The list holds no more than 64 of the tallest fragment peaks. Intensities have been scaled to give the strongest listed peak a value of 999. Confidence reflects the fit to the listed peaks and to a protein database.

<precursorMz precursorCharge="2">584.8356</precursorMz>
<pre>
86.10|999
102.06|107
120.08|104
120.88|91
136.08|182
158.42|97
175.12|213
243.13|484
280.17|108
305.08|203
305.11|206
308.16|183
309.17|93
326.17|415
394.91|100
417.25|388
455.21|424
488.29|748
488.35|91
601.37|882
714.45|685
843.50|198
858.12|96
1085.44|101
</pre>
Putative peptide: (-17.03)-QTLELLAIER 99%
Monoisotopic mass: 1167.6499 Da | Matched intensity: 80% | Cleavages seen: 6 of 9 | From protein: Structural maintenance of chromosomes protein (SMACR_01999, A0A8S8ZS30) | Protein positions: 279-288 | Observed mass: 1167.657 Da
Labelled peaks: immonium L/I at 86.10; immonium E at 102.06; y1 at 175.12; int LE at 243.13; b3-18 at 308.16; b3 at 326.17; y3 at 417.25; b4 at 455.21; y4 at 488.29; y5 at 601.37; y6 at 714.45; y7 at 843.50

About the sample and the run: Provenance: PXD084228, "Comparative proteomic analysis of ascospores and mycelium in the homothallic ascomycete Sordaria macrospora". The biological source of the sample is Sordaria macrospora. Sample details: genotype: wild type; medium: SWG medium. Protein digestion was performed with trypsin. The fragmentation method was HCD, and the measurements were made on Q Exactive HF.